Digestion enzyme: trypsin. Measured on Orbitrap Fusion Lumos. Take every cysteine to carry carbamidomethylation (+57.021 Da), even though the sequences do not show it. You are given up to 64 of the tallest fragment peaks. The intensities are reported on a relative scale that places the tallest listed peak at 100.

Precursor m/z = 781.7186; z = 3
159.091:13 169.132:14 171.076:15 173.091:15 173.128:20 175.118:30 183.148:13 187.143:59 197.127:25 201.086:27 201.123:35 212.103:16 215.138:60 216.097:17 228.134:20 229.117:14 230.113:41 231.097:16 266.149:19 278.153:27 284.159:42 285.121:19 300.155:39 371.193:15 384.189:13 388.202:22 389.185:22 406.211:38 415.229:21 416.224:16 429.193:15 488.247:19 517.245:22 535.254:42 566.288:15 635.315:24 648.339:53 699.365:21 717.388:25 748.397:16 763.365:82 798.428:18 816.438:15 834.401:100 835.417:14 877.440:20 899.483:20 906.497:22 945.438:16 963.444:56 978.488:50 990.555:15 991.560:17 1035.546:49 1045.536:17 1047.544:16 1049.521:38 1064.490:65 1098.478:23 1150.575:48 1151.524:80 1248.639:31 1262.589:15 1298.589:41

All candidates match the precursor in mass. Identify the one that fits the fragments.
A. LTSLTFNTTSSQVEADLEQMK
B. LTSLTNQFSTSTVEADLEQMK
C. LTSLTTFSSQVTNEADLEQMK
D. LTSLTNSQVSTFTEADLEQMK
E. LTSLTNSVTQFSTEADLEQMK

E. Matched b and y fragment ions: 8 for A, 8 for B, 8 for C, 10 for D and 12 for E.

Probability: 0.99
Fragment matches: 173.091 = internal EA-CO, 173.128 = internal SL-CO, 187.143 = a2, 197.127 = b2-H2O, 201.086 = internal EA, 201.123 = internal SL, 212.103 = internal TQ-H2O, 215.138 = b2, 216.097 = internal TN, 229.117 = internal DL, 230.113 = internal TQ, 231.097 = internal TE, 278.153 = y2, 284.159 = b3-H2O, 300.155 = internal ADL, 371.193 = internal LEQ, 388.202 = y3-H2O, 389.185 = y3-NH3, 406.211 = y3, 517.245 = y4-H2O, 535.254 = y4, 648.339 = y5, 699.365 = b7-H2O, 763.365 = y6, 798.428 = b8-H2O, 816.438 = b8, 834.401 = y7, 899.483 = b9-H2O, 945.438 = y8-H2O, 963.444 = y8, 1064.490 = y9, 1151.524 = y10, 1298.589 = y11